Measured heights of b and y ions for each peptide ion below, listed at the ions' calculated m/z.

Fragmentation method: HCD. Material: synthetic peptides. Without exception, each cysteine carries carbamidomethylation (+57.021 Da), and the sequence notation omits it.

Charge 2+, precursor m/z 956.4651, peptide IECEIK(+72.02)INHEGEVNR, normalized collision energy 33
954.439 = 100 y8
1067.523 = 63 y9
175.119 = 54 y1
574.294 = 50 y5
1267.639 = 45 y10
840.396 = 39 y7
243.134 = 34 b2
703.337 = 32 y6
289.162 = 23 y2
1380.723 = 19 y11
388.230 = 17 y3
634.323 = 9 y10^2

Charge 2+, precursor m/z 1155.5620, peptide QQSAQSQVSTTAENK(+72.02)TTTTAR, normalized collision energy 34
1453.713 = 100 y13
1767.872 = 42 y16
1552.781 = 42 y14
1366.681 = 32 y12
1164.585 = 31 y10
1265.633 = 29 y11
964.506 = 25 y8
1146.539 = 25 b11
1093.548 = 21 y9
650.347 = 18 y6
257.124 = 18 b2
549.299 = 14 y5
1680.840 = 14 y15
415.194 = 13 b4
344.156 = 13 b3
448.251 = 12 y4
175.119 = 11 y1
850.463 = 11 y7
1895.931 = 10 y17
347.204 = 9 y3
246.156 = 9 y2
543.252 = 6 b5
1966.968 = 5 y18
630.284 = 4 b6

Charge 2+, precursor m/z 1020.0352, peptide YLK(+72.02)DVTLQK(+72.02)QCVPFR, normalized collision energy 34
419.240 = 100 y3
1620.830 = 46 b12
477.271 = 35 b3
592.298 = 29 b4
175.119 = 24 y1
518.309 = 15 y4
277.155 = 10 b2
691.366 = 5 b5
792.414 = 4 b6
322.187 = 4 y2
905.498 = 2 b7
1033.556 = 2 b8
674.856 = 2 y10^2
1233.672 = 2 b9

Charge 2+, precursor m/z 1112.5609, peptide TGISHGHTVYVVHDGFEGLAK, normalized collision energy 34
973.474 = 100 y9
1053.511 = 95 b10
1251.648 = 90 b12
388.255 = 74 y4
1152.580 = 74 b11
721.388 = 72 y7
836.415 = 60 y8
836.428 = 60 y15^2
947.448 = 59 b18^2
890.448 = 59 b9
690.332 = 57 b7
1534.790 = 50 y14
1072.542 = 48 y10
553.273 = 46 b6
1334.674 = 46 y12
1671.849 = 43 y15
752.371 = 43 b14^2
918.937 = 41 b17^2
1433.742 = 39 y13
780.881 = 34 b15^2
496.251 = 33 b5
147.113 = 29 y1
933.468 = 28 y17^2
1388.707 = 25 b13
1503.734 = 23 b14
791.379 = 23 b8
854.416 = 22 b16^2
1171.611 = 22 y11
331.234 = 22 y3
517.298 = 21 y5
218.150 = 21 y2
1728.870 = 19 y16
976.984 = 18 y18^2

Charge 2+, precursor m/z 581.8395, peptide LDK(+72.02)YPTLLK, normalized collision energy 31
571.381 = 100 y5
429.234 = 77 b3
734.445 = 57 y6
1049.588 = 51 y8
147.113 = 48 y1
229.118 = 39 b2
934.561 = 25 y7
260.197 = 18 y2
373.281 = 13 y3
525.297 = 8 y8^2
592.298 = 8 b4
452.245 = 8 b7^2
474.329 = 7 y4
790.398 = 4 b6
467.784 = 2 y7^2
903.482 = 1 b7

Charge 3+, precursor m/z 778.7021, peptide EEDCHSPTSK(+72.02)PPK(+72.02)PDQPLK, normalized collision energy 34
546.308 = 100 y9^2
1091.609 = 97 y9
697.388 = 50 y6
994.557 = 41 y8
357.250 = 20 y3
147.113 = 17 y1
497.782 = 14 y8^2
897.504 = 9 y7
259.092 = 7 b2
485.308 = 6 y4
260.197 = 6 y2

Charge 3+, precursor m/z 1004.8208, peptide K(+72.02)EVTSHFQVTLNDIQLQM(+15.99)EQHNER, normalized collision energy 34
175.119 = 100 y1
1029.500 = 56 b8
304.162 = 50 y2
330.166 = 41 b2
786.389 = 39 b13^2
1571.770 = 34 b13
1328.601 = 31 y10
1128.568 = 29 b9
1087.458 = 28 y8
418.204 = 27 y3
555.263 = 26 y4
683.322 = 24 y5
812.365 = 22 y6

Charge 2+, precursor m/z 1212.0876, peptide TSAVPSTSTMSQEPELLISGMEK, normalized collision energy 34
1116.597 = 100 y10
260.124 = 87 b3
551.249 = 72 y5
664.333 = 45 y6
464.217 = 29 y4
1460.730 = 29 y13
1245.640 = 26 y11
777.417 = 20 y7
359.193 = 16 b4
189.087 = 13 b2
890.502 = 13 y8
1373.698 = 12 y12
147.113 = 9 y1
1032.995 = 8 y19^2
276.155 = 8 y2
1591.771 = 8 y14
1692.818 = 7 y15

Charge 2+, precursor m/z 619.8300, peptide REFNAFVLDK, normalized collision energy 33
147.113 = 100 y1
765.368 = 99 b6
864.436 = 98 b7
262.140 = 88 y2
1092.547 = 83 b9
618.299 = 68 b5
375.224 = 58 y3
977.520 = 53 b8
953.509 = 21 y8
1082.552 = 12 y9
383.188 = 12 b6^2
547.262 = 11 b4
474.292 = 9 y4
309.653 = 9 b5^2

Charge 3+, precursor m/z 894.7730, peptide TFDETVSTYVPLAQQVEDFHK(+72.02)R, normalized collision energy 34
1539.791 = 100 y12
770.399 = 60 y12^2
1329.655 = 28 y10
659.362 = 27 y4
903.432 = 23 y6
175.119 = 23 y1
1002.500 = 23 y7
1258.617 = 20 y9
364.150 = 20 b3
1130.559 = 19 y8
774.389 = 15 y5
249.123 = 12 b2
665.331 = 11 y10^2
493.193 = 9 b4
512.294 = 7 y3
1442.739 = 7 y11
1638.860 = 7 y13
819.934 = 7 y13^2
375.235 = 6 y2
1095.563 = 5 y18^2
995.505 = 5 y16^2

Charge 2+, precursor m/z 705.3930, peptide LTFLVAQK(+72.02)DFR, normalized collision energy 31
836.426 = 100 y6
935.495 = 74 y7
322.187 = 43 y2
1048.579 = 33 y8
362.207 = 33 b3
215.139 = 27 b2
765.389 = 25 y5
175.119 = 22 y1
1195.647 = 22 y9
437.214 = 14 y3
637.330 = 14 y4
475.292 = 10 b4
1296.695 = 4 y10
468.251 = 4 y7^2
487.289 = 3 b8^2
645.397 = 3 b6
574.360 = 2 b5
618.337 = 1 b10^2
383.198 = 1 y5^2
598.327 = 1 y9^2
544.803 = 1 b9^2
418.717 = 1 y6^2

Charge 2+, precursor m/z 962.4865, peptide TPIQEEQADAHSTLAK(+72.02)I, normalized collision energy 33
332.218 = 100 y2
199.108 = 89 b2
440.250 = 62 b4
312.192 = 58 b3
610.781 = 33 b11^2
569.293 = 30 b5
698.336 = 27 b6
654.297 = 25 b12^2
704.821 = 25 b13^2
1355.680 = 25 y12
1012.458 = 23 b9
1083.495 = 21 b10
1592.755 = 21 b15
841.478 = 18 y7
1307.586 = 18 b12
912.515 = 17 y8
403.255 = 16 y3
826.394 = 15 b7
1220.554 = 14 b11
1098.579 = 13 y10
897.431 = 13 b8
1521.718 = 12 b14
1484.723 = 12 y13
1408.634 = 12 b13
796.881 = 11 b15^2
1612.781 = 10 y14
761.363 = 9 b14^2

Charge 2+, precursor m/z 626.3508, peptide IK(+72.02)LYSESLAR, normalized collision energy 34
938.494 = 100 y8
825.410 = 59 y7
314.207 = 41 b2
662.347 = 22 y6
1138.610 = 15 y9
175.119 = 10 y1
446.272 = 9 y4
427.292 = 8 b3
575.315 = 4 y5
246.156 = 2 y2
569.809 = 1 y9^2
359.240 = 1 y3